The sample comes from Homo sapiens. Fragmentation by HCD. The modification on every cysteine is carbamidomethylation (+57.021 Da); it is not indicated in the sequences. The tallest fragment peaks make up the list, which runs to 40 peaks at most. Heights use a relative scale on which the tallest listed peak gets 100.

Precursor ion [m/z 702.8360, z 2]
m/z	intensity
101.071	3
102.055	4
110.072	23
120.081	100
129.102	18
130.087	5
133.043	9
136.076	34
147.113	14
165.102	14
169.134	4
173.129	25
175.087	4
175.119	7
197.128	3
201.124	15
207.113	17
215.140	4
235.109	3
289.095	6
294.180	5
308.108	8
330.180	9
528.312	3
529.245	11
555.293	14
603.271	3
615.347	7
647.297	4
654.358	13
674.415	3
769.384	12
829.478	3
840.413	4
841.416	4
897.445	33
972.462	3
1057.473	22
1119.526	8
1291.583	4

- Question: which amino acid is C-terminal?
  Lysine (K)

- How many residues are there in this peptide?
  Residues: 13.

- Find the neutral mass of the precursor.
  1403.657 Da, found by subtracting 1.00728 from the m/z and multiplying the difference by 2.

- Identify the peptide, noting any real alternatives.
  #1 LSFCGADVGGFFK (prob. 0.99)

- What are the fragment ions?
  120.081  immonium F
897.445  y9
173.129  a2
1057.473  y10
129.102  y1-H2O
207.113  internal SF-CO
201.124  b2
555.293  y5
147.113  y1
654.358  y6
769.384  y7
529.245  y10++
330.180  b3-H2O
133.043  immonium C(cam)
308.108  internal FC
289.095  internal CGA
130.087  y1-NH3
294.180  y2
1291.583  y12
841.416  y8 M+1
840.413  y8
235.109  internal SF

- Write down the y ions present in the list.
  y1, y2, y5, y6, y7, y8, y9, y10 and y12.

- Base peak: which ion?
  For m/z 120.081, the assignment is immonium F: the immonium ion of phenylalanine.

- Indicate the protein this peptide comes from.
  Neutral alpha-glucosidase AB (GANAB, Q14697), residues 641 to 653.

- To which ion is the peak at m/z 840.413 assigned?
  The ion at m/z 840.413 is y8, corresponding to the last 8 residues (ADVGGFFK), charge 1+.